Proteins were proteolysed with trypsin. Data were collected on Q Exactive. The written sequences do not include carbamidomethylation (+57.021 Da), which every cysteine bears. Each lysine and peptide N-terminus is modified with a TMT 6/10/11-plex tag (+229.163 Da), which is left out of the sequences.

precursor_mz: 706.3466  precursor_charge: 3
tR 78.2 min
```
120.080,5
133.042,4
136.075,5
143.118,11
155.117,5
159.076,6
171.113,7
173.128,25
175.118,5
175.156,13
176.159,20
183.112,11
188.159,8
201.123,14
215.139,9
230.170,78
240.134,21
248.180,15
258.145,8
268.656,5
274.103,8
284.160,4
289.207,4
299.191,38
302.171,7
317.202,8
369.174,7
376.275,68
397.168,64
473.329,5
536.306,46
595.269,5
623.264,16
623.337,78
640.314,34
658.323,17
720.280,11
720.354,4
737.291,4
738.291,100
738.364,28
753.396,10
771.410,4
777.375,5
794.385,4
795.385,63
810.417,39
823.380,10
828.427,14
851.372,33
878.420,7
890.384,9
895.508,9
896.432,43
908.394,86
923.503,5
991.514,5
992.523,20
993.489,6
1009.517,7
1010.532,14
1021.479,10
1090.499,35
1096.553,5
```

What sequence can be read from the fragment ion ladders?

In neutral form, the 3+ precursor at m/z 706.3466 has a mass of 2116.018 Da.

y ladder as read from the C-terminus, with water plus a proton (19.018) as the base:
y1 376.275: +357.257 = K(+229.16)
y2 536.306: +160.031 = C(+57.02)
y3 623.337: +87.031 = S
y4 738.364: +115.027 = D
y5 795.385: +57.021 = G
y6 896.432: +101.047 = T
y7 1009.517: +113.085 = L/I
y8 1096.553: +87.036 = S
Last y ion to MH+: 1020.47 = an unread stretch

b series, read from the N-terminus, beginning at a proton (1.007):
b1 397.168: +396.161 = S(+79.97) with the terminal +229.16
b3 623.264: +226.096 = possibly E + P (order not shown)
b4 738.291: +115.027 = D
b5 851.372: +113.081 = L/I
b6 908.394: +57.022 = G
b7 1021.479: +113.085 = L/I

Reading, N- to C-terminus: S[+79.9663]<gap 226.096>DLGLSLTGDSCK (unresolved stretches are given as masses). L stands for leucine or isoleucine, which have the same mass.

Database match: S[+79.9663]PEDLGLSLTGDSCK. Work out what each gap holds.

Gap 226.096 -> PE (226.095)
The whole peptide comes to 2116.016 Da, against 2116.018 measured.

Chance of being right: 99%
Identified fragments: {"imm C(cam)": 133.042, "internal LG-CO": 143.118, "internal TG": 159.076, "internal LG": 171.113, "internal LS-CO": 173.128, "internal LS-H2O": 183.112, "internal LS": 201.123, "internal LT": 215.139, "cleaved tag": 230.170, "internal GLS-H2O": 240.134, "internal GLS": 258.145, "y_2(2+)": 268.656, "internal TGD": 274.103, "internal SLT-H2O": 284.160, "internal SLT": 302.171, "a_1": 369.174, "y_1": 376.275, "b_1": 397.168, "y_2": 536.306, "a_3": 595.269, "b_3": 623.264, "y_3": 623.337, "b_4-H3PO4": 640.314, "b_4-H2O": 720.280, "y_4-H2O": 720.354, "b_4": 738.291, "y_4": 738.364, "b_5-H3PO4": 753.396, "y_5-H2O": 777.375, "y_5": 795.385, "b_6-H3PO4": 810.417, "a_5": 823.380, "b_5": 851.372, "y_6-H2O": 878.420, "b_6-H2O": 890.384, "y_6": 896.432, "b_6": 908.394, "b_7-H3PO4": 923.503, "y_7-H2O": 991.514, "a_7": 993.489, "y_7": 1009.517, "b_8-H3PO4": 1010.532, "b_7": 1021.479, "b_8-H2O": 1090.499, "y_8": 1096.553}